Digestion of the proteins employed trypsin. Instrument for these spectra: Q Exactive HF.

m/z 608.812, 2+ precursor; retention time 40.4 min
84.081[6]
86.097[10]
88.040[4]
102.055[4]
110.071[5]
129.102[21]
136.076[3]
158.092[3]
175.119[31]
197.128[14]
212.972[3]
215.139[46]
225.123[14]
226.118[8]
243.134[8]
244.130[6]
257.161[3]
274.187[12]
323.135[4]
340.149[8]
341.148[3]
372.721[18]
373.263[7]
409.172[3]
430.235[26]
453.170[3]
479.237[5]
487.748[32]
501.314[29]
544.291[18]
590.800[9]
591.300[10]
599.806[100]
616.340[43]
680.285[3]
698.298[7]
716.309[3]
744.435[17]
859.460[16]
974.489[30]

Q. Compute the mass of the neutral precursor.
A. Applying (m/z − 1.00728) × 2 yields 1215.609 Da.

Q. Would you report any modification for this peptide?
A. No, none to report.

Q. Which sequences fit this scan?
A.
1. ELDDKDQVVR | 0.99

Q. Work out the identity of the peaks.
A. 599.81: precursor-H2O^2+; 215.14: a2; 616.34: y5; 487.75: y8^2+; 175.12: y1; 974.49: y8; 501.31: y4; 430.24: y7^2+; 544.29: y9^2+; 372.72: y6^2+; 744.44: y6; 859.46: y7; 225.12: b2-H2O; 274.19: y2; 86.10: immonium L/I; 340.15: b3-H2O; 243.13: b2; 698.30: b6-H2O; 84.08: immonium K-NH3; 244.13: int(DK); 479.24: y8-NH3^2+; 102.06: a1; 88.04: immonium D; 257.16: y2-NH3; 716.31: b6; 158.09: y1-NH3

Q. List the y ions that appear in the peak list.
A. y1, y2, y4, y5, y6, y7, y8 and y9.

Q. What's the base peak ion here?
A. m/z 599.806 is precursor-H2O^2+: the whole peptide after loss of water.

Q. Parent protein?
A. gamma-butyrobetaine dioxygenase (BBOX1, F1N4U6), residues 279 to 288.

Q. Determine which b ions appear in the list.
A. b2 and b6.